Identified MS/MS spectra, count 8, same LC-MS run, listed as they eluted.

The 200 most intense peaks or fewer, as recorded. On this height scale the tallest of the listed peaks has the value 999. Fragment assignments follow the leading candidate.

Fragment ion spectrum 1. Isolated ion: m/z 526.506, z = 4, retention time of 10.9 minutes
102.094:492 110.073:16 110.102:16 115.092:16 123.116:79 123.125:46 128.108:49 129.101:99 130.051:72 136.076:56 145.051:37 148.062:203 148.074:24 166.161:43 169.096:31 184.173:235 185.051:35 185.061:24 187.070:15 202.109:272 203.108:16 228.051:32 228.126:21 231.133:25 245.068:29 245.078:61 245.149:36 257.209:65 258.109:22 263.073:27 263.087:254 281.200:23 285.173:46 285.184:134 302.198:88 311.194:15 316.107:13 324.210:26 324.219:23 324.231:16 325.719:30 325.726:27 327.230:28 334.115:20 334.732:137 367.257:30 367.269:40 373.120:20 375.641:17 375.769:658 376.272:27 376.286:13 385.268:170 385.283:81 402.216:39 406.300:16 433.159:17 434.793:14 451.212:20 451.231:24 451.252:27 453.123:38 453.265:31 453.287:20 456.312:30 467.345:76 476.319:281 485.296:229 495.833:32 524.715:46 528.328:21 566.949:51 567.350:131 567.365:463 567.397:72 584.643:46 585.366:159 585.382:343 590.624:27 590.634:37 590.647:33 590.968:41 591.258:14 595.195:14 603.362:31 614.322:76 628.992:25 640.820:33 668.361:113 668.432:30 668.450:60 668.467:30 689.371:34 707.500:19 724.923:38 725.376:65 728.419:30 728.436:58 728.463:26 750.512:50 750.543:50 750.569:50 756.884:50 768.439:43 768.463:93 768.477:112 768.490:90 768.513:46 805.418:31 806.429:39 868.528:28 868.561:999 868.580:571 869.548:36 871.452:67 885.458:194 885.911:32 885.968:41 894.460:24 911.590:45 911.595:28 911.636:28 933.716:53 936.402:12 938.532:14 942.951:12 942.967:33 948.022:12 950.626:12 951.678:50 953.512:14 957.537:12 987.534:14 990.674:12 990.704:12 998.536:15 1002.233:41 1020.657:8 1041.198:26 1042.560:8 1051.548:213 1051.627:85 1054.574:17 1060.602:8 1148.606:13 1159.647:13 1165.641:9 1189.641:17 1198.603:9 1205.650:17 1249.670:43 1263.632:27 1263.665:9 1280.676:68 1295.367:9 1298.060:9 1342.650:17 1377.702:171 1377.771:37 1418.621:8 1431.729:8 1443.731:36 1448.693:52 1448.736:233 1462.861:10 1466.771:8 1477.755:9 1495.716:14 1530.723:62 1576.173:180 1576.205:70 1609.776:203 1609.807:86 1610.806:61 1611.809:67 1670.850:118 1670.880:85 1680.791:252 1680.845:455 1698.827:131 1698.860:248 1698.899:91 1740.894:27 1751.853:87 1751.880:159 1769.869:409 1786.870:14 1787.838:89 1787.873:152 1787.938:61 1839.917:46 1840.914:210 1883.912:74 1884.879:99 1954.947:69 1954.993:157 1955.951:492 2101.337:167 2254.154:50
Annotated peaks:
148.06 → y1 +E
263.09 → y2 +D
334.12 → y3 +A
169.10 → b2 +AP
1448.74 → b14
1611.81 → b15 +Y
806.43 → b15^2+
1698.83 → b16 +S
566.95 → b16^3+
1769.87 → b17 +A
885.46 → b17^2+
590.63 → b17^3+
1840.91 → b18 +A
614.32 → b18^3+
1955.95 → b19 +D
130.05 → y1-H2O
245.08 → y2-H2O
316.11 → y3-H2O
1054.57 → b11-NH3
1431.73 → b14-NH3
1680.85 → b16-H2O
1751.85 → b17-H2O
1670.85 → a16
258.11 → int AAD
136.08 → imm(Y)
590.97 → b17^3+ 13C
885.97 → b17^2+ 13C
Best match: APGGGGKRYRAVYDYSAADE - strong, 90%
Elemental formula: C91H135N27O31
Taxon: Homo sapiens
Order not shown by the fragments: A1-P2, G3-D14

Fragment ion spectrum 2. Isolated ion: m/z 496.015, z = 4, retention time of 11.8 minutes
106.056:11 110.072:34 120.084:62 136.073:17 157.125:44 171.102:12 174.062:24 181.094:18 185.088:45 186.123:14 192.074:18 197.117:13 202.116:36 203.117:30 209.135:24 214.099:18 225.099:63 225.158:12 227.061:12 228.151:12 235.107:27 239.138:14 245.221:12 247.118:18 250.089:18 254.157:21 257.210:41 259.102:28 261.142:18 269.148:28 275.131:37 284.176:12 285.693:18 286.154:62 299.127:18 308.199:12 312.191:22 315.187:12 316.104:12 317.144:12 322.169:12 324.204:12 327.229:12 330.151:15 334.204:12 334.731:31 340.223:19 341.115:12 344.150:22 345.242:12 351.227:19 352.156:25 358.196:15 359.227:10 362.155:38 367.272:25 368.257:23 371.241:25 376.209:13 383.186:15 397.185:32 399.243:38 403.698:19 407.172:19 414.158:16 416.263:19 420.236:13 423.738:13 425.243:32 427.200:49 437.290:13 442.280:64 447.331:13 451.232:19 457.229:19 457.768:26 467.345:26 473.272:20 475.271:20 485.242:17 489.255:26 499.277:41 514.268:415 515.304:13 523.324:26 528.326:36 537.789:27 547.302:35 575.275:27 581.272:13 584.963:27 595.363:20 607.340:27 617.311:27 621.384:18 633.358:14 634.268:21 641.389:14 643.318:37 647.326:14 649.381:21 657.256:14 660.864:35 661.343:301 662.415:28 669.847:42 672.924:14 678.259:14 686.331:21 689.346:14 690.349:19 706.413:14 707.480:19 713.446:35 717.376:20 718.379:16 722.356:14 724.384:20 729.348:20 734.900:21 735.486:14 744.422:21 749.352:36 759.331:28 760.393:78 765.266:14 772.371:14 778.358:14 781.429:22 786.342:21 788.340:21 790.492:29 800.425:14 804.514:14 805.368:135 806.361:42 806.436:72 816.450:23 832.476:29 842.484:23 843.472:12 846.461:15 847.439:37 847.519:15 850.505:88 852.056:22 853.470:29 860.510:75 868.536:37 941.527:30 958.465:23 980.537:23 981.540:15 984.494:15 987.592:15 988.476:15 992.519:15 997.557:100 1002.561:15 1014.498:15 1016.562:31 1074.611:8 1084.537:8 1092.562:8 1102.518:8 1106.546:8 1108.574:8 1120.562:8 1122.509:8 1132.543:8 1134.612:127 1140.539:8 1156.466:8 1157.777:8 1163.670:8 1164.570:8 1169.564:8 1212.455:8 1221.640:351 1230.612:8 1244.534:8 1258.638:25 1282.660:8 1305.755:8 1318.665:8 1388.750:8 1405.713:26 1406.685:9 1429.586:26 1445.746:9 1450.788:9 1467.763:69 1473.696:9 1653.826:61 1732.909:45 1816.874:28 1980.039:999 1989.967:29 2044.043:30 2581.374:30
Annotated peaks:
860.51 → y7
997.56 → y8 +H
499.28 → y8^2+
1134.61 → y9 +H
1221.64 → y10 +S
660.86 → y11^2+ +V
1467.76 → y12 +F
286.15 → b2 +RE
399.24 → b3 +L
514.27 → b4 +D
661.34 → b5 +F
760.39 → b6 +V
847.44 → b7 +S
984.49 → b8 +H
842.48 → y7-H2O
843.47 → y7-NH3
980.54 → y8-NH3
1450.79 → y12-NH3
643.32 → b5-H2O
322.17 → b5-H2O^2+
371.24 → a3
344.15 → int SHH-H2O
362.16 → int SHH
110.07 → imm(H)
120.08 → imm(F)
981.54 → y8-NH3 13C
Best match: RELDFVSHHVRTKLDE - very strong, 99%
Elemental formula: C86H137N27O27
Taxon: Homo sapiens
Order not shown by the fragments: R1-E2, V10-E16

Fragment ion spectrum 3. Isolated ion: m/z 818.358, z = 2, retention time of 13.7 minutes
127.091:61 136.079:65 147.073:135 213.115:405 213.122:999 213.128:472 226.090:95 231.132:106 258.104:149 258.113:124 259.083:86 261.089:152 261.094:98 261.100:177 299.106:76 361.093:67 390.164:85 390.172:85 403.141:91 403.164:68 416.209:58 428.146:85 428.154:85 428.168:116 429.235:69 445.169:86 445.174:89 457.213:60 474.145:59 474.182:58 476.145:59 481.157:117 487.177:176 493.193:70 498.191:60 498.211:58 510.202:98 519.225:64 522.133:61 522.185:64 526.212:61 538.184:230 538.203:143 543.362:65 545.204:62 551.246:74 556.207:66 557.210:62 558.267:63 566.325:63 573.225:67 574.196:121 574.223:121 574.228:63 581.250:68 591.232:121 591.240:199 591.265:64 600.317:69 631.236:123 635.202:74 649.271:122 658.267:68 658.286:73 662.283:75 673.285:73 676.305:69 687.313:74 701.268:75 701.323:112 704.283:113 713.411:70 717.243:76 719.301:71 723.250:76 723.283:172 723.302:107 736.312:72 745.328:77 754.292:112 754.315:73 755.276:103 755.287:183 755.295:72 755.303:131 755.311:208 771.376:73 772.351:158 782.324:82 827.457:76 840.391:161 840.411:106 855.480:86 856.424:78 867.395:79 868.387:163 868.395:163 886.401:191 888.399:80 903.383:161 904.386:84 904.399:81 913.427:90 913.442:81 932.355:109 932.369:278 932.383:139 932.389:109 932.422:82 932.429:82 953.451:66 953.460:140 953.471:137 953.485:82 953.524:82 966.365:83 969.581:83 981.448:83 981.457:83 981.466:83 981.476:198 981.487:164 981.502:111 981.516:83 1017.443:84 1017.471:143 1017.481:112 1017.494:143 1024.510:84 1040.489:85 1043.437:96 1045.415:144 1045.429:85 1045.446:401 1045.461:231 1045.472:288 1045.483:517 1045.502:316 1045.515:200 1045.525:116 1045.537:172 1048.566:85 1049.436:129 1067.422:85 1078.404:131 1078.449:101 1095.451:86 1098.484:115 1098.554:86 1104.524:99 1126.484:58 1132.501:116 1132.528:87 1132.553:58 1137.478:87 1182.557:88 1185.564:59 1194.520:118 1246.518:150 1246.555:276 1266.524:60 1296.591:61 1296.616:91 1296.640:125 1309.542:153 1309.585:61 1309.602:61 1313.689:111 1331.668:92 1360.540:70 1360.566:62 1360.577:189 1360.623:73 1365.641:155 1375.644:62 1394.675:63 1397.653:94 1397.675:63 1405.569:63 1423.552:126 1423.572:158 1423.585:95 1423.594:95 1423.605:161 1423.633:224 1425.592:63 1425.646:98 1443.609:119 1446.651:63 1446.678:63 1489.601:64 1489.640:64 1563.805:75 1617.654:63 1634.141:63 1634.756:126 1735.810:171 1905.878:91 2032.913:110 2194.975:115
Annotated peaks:
213.12 → y2 +PP
913.43 → y9
457.21 → y9^2+
1098.48 → y11 +NA
1375.64 → y13 +NY
261.09 → b2 +[+42.0106]-AM[+15.9949]
538.20 → b4 +NY
723.28 → b6 +NA
1095.45 → b9 +KDE
1194.52 → b10 +V
1309.54 → b11 +D
1423.59 → b13 +GG
635.20 → b5-NH3
1078.40 → b9-NH3
1405.57 → b13-H2O
510.20 → a4
136.08 → imm(Y)
Best match: [+42.0106]-AM[+15.9949]NYNAKDEVDGGPP - strong, 90%
Elemental formula: C68H102N18O27S
Taxon: Homo sapiens
Order not shown by the fragments: A1-M2, N3-Y4, N5-A6, K7-E9

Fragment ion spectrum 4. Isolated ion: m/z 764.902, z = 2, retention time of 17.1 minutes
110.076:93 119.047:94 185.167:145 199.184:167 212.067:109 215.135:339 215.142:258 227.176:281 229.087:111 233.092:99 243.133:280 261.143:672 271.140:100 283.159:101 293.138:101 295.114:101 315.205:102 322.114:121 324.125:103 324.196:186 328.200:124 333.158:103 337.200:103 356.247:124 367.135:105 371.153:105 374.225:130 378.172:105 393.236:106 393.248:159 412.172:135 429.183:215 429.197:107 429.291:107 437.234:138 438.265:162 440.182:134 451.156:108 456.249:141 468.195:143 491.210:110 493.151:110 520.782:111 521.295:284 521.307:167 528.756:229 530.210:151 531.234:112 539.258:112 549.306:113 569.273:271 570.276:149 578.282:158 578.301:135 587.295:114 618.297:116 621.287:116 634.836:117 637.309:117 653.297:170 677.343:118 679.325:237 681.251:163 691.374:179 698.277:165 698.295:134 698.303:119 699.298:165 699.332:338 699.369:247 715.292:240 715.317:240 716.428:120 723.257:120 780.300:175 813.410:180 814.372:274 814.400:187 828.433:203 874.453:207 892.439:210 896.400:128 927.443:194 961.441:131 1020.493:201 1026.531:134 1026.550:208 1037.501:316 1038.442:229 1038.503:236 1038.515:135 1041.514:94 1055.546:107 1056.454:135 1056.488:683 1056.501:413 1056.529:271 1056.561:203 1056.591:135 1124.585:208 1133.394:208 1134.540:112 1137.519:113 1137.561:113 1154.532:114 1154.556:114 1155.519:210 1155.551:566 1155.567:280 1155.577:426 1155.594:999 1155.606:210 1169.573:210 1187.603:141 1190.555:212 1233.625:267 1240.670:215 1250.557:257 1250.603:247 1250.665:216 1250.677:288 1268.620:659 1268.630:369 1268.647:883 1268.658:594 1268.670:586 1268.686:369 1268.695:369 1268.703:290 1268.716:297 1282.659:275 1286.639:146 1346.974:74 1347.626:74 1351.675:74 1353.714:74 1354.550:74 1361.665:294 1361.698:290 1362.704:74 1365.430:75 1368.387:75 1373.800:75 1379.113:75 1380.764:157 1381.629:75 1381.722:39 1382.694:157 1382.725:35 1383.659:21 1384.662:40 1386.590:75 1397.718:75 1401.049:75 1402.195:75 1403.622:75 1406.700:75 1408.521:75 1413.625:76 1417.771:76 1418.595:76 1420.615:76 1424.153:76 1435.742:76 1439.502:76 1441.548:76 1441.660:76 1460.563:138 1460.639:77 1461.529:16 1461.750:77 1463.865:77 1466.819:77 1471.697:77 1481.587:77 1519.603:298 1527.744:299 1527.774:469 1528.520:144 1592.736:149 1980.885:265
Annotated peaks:
261.14 → y2 +IE
374.23 → y3 +L
716.43 → y6 +KDV
1187.60 → y10
1286.64 → y11 +V
243.13 → b2 +EI
456.25 → b4 +VN
699.33 → b6 +NE
1056.50 → b9 +NKD
528.76 → b9^2+
1155.57 → b10 +V
578.28 → b10^2+
1268.65 → b11 +L
634.84 → b11^2+
1381.72 → b12 +I
691.37 → b12^2+
699.37 → y6-NH3
813.41 → y7-NH3
1055.55 → y9-H2O
1056.53 → y9-NH3
1169.57 → y10-H2O
1382.69 → y12-NH3
324.20 → b3-H2O
1137.56 → b10-H2O
569.27 → b10-H2O^2+
1250.67 → b11-H2O
215.14 → a2
1240.67 → a11
814.40 → y7-NH3 13C
1382.73 → b12 13C
Best match: EIVNNENKDVLIE - very strong, 99%
Elemental formula: C65H109N17O25
Taxon: Homo sapiens
Order not shown by the fragments: E1-I2, N5-E6, K8-D9

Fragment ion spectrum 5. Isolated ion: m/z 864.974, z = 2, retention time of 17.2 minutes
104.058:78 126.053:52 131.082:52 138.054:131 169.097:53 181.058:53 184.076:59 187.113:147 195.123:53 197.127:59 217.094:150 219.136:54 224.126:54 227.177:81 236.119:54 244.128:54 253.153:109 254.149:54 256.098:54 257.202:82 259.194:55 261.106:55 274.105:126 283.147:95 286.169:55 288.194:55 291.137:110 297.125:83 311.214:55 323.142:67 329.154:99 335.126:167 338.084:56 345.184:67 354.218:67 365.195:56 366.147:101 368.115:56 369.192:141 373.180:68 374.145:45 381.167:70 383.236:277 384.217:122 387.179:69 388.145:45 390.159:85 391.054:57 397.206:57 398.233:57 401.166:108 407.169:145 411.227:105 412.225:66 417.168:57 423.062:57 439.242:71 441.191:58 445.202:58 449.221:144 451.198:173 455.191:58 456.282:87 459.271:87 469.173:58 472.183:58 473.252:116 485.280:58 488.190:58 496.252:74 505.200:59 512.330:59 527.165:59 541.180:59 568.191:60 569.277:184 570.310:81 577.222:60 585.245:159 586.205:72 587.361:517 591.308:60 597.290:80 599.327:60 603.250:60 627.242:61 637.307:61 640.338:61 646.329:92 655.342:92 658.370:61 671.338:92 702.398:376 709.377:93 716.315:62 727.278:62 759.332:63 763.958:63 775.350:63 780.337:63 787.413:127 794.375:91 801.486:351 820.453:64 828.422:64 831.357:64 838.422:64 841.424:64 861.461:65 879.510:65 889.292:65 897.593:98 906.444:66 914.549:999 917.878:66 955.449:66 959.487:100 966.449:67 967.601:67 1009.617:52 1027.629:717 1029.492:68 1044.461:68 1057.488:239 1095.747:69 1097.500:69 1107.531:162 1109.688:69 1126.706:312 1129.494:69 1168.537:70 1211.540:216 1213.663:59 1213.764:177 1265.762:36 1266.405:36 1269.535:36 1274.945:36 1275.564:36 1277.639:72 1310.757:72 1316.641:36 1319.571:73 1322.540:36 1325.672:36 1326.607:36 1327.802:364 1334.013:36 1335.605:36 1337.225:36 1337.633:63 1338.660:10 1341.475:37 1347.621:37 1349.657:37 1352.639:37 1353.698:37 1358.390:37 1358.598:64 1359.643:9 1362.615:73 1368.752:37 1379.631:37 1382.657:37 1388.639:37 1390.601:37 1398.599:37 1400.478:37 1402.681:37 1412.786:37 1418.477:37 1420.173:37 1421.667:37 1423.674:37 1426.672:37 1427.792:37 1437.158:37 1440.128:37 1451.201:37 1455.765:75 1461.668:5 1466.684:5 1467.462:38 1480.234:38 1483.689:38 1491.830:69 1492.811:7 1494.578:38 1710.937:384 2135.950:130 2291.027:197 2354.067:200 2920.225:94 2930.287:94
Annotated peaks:
459.27 → y4
587.36 → y5 +K
702.40 → y6 +D
801.49 → y7 +V
914.55 → y8 +I
1027.63 → y9 +I
1126.71 → y10 +V
1213.76 → y11 +S
1327.80 → y12 +N
763.96 → y14^2+ +AQ
274.11 → b3 +DSA
603.25 → b6 +QNS
1009.62 → y9-H2O
1109.69 → y10-NH3
1310.76 → y12-NH3
256.10 → b3-H2O
585.25 → b6-H2O
586.21 → b6-NH3
456.28 → int IVDK
Best match: DSAQNSVIIVDKNGRL - very strong, 99%
Elemental formula: C72H125N23O26
Taxon: Homo sapiens
Order not shown by the fragments: D1-S2, N13-L16

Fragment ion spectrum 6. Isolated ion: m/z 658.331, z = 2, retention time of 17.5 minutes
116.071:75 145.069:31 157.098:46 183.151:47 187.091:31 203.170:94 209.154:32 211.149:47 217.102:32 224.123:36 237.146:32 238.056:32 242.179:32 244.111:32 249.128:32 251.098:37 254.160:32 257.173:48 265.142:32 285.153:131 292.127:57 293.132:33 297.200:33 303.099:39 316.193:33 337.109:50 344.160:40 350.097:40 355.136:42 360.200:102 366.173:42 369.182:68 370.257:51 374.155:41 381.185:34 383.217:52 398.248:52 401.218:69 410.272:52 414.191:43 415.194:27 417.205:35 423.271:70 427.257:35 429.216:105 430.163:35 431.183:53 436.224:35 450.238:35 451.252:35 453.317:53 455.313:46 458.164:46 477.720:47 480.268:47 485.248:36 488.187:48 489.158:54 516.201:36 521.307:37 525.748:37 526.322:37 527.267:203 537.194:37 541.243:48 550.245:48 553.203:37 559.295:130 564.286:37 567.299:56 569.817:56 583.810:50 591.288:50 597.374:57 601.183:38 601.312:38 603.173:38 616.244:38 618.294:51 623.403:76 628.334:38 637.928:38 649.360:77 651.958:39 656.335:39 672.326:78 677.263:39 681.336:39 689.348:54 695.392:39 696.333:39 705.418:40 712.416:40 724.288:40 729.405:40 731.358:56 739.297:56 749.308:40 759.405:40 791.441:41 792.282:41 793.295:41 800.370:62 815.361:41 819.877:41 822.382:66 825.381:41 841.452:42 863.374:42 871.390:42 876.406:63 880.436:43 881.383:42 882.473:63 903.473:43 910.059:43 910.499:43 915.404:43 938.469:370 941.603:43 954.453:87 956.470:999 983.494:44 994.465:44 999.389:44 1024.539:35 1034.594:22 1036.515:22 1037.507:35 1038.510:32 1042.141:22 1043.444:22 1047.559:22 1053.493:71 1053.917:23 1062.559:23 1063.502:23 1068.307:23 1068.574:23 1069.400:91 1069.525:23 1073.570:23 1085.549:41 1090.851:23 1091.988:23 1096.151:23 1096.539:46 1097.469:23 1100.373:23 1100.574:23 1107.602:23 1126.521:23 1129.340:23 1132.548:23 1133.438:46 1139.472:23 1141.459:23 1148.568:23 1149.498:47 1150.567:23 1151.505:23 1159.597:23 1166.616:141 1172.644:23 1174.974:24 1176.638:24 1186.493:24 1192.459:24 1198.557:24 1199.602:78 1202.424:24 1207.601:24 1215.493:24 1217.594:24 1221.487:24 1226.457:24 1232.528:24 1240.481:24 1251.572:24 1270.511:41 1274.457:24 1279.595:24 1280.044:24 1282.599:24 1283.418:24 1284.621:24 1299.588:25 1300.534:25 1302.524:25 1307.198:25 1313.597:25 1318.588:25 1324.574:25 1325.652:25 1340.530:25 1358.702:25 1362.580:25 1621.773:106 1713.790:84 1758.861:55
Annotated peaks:
360.20 → y3 +PIM
1159.60 → y10
157.10 → b2 +VG
285.15 → b3 +Q
398.25 → b4 +L
526.32 → b5 +K
597.37 → b6 +A
712.42 → b7 +D
841.45 → b8 +E
956.47 → b9 +D
1053.49 → b10 +P
527.27 → b10^2+
1166.62 → b11 +I
583.81 → b11^2+
1198.56 → y11-H2O
1199.60 → y11-NH3
695.39 → b7-NH3
938.47 → b9-H2O
1036.52 → b10-NH3
1148.57 → b11-H2O
Best match: VGQLKADEDPIM - strong, 90%
Elemental formula: C56H94N14O20S
Taxon: Homo sapiens
Order not shown by the fragments: V1-G2

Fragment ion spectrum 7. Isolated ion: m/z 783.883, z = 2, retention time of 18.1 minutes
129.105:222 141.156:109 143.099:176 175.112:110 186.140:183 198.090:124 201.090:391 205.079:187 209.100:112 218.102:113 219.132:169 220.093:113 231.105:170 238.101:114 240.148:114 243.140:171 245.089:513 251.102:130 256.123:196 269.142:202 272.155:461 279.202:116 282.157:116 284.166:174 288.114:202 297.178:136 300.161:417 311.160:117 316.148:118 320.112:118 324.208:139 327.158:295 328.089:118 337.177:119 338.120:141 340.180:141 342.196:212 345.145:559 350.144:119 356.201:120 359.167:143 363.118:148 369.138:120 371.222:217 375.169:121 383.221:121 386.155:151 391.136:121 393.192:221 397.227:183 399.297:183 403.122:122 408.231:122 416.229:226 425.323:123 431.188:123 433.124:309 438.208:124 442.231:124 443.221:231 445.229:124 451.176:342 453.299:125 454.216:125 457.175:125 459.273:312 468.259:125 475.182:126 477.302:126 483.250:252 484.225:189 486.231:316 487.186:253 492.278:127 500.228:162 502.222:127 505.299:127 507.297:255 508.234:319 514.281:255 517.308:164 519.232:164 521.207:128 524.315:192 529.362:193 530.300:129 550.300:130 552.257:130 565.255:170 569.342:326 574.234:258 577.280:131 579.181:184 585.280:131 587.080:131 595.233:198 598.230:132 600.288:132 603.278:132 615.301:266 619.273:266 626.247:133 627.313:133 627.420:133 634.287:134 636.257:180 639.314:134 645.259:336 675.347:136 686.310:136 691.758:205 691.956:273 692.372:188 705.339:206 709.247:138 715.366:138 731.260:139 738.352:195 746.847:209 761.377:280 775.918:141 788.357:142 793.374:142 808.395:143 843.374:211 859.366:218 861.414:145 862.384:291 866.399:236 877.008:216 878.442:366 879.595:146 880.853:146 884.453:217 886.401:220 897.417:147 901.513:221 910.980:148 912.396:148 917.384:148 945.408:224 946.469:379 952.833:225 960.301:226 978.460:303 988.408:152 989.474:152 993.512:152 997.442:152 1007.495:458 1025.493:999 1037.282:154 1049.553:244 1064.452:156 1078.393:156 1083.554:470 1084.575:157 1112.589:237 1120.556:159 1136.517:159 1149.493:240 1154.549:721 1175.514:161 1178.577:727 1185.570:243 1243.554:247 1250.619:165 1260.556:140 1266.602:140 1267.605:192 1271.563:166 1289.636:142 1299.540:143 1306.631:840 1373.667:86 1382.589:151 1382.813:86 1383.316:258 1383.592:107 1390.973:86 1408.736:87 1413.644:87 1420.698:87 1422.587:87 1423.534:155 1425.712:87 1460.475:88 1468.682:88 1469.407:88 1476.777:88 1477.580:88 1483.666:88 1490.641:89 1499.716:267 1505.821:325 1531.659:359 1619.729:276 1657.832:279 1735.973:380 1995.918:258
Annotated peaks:
761.38 → y6
1025.49 → y8 +YT
1154.55 → y9 +E
1267.61 → y10 +L
201.09 → b2 +AE
300.16 → b3 +V
705.34 → b6 +LEY
1049.55 → b9 +TKD
1178.58 → b10 +E
1306.63 → b11 +Q
243.14 → y2-H2O
500.23 → y4-H2O
1007.50 → y8-H2O
1136.52 → y9-H2O
1250.62 → y10-NH3
675.35 → y11-NH3^2+
282.16 → b3-H2O
1289.64 → b11-NH3
486.23 → int DEQL
Best match: AEVLEYTKDEQLE - very strong, 99%
Elemental formula: C68H107N15O27
Taxon: Homo sapiens
Order not shown by the fragments: A1-E2, K8-D9, L12-E13

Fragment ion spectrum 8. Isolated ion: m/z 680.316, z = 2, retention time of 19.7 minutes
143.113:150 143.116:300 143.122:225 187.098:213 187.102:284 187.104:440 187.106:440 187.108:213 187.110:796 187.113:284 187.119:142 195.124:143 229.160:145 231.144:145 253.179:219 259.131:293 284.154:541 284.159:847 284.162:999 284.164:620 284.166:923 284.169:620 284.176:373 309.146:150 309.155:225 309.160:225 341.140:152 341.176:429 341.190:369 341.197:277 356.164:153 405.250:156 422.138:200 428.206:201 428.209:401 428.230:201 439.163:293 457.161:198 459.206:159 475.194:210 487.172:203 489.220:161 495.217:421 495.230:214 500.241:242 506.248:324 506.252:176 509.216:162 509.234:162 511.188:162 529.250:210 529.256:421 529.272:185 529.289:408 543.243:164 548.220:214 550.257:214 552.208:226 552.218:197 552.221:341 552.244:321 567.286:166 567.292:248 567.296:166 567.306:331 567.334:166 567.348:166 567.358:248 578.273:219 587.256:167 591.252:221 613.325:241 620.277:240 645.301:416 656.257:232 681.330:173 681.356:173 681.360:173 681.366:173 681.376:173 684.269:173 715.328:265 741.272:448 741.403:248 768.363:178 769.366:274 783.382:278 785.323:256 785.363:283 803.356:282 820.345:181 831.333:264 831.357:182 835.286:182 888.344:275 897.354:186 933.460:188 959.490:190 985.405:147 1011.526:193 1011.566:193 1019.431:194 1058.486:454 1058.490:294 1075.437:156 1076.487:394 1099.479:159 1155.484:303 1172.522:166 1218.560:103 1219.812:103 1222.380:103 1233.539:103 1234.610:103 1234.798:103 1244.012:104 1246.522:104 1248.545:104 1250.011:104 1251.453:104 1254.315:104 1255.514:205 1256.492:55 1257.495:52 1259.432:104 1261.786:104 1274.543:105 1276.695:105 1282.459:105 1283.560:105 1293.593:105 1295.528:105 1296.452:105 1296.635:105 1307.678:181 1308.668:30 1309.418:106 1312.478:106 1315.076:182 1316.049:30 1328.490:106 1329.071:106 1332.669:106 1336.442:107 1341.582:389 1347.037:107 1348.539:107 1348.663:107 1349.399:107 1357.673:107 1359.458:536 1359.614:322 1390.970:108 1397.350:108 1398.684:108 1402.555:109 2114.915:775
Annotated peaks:
187.11 → y2 +PA
284.16 → y3 +P
341.18 → y4 +G
428.21 → y5 +S
529.26 → y6 +T
715.33 → y7 +W
1075.44 → y11
645.30 → b7
831.36 → b8 +W
1019.43 → b10 +TS
1076.49 → b11 +G
1155.48 → b12-H2O
143.12 → a2
803.36 → a8
1359.61 → prec
Best match: GINGTSDWTSGPPA - strong, 90%
Elemental formula: C58H86N16O22
Taxon: Homo sapiens
Order not shown by the fragments: G1-N3, G4-D7, P13-A14

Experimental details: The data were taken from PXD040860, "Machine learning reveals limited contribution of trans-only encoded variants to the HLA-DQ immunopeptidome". Taxon: Homo sapiens. Which protease was used? None; the peptides were measured undigested. Source instrument: TripleTOF 5600.